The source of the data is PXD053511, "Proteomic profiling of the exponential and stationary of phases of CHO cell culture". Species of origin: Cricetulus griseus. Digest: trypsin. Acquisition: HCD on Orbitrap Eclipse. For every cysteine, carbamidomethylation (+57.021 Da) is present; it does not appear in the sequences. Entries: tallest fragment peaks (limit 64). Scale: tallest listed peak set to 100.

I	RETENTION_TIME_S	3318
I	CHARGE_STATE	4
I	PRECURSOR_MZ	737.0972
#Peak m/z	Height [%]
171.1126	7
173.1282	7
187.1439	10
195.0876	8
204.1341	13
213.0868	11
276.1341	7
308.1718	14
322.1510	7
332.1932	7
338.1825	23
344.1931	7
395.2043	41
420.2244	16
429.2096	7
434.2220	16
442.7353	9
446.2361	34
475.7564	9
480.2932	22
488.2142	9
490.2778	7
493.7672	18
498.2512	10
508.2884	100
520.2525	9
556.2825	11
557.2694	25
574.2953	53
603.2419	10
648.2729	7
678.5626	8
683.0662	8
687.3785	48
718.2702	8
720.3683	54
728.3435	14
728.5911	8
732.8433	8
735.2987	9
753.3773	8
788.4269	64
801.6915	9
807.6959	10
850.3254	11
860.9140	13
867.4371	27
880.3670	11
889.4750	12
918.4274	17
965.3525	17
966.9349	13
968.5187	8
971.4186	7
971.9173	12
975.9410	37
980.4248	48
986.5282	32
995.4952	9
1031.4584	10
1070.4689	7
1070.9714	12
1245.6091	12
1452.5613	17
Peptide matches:
#1 TVHGIPDFQDDSEMKGSDPTTLQNQGK 0.99
Formula: C123H193N35O47S; Calculated monoisotopic mass: 2944.3509 Da; Precursor mass error: +3.0 ppm; Bonds covered: 17 of 26; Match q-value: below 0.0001; Source protein: Nucleolar and spindle-associated protein 1 (Nusap1, G3H104); Protein's organism: Cricetulus griseus; Stretches of unproven order: T1-H3, P6-D7, S12-K15, G16-D18, G26-K27
Peak labels:
int GI 171.1126
a(2)+ 173.1282
int HG 195.0876
y(2)+ 204.1341
int PD 213.0868
int FQ 276.1341
int HGI 308.1718
y(3)+ 332.1932
b(3)+ 338.1825
y(6)++ 344.1931
b(4)+ 395.2043
y(4)-NH3+ 429.2096
b(8)++ 434.2220
y(4)+ 446.2361
a(5)+ 480.2932
int PDFQ 488.2142
b(5)-H2O+ 490.2778
y(9)++ 493.7672
b(9)++ 498.2512
b(5)+ 508.2884
y(5)-NH3+ 557.2694
y(5)+ 574.2953
int PDFQD 603.2419
y(6)+ 687.3785
int PDFQDD 718.2702
b(7)+ 720.3683
p-NH3++++ 732.8433
y(7)+ 788.4269
y(16)++ 860.9140
b(8)+ 867.4371
y(8)+ 889.4750
y(17)++ 918.4274
y(18)-H2O++ 966.9349
y(9)-H2O+ 968.5187
b(18)-H2O++ 971.4186
b(18)-NH3++ 971.9173
y(18)++ 975.9410
b(18)++ 980.4248
y(9)+ 986.5282
b(9)+ 995.4952
y(19)-NH3++ 1031.4584
b(20)-H2O++ 1070.4689
b(20)-H2O++ isotope 1070.9714
y(12)+ 1245.6091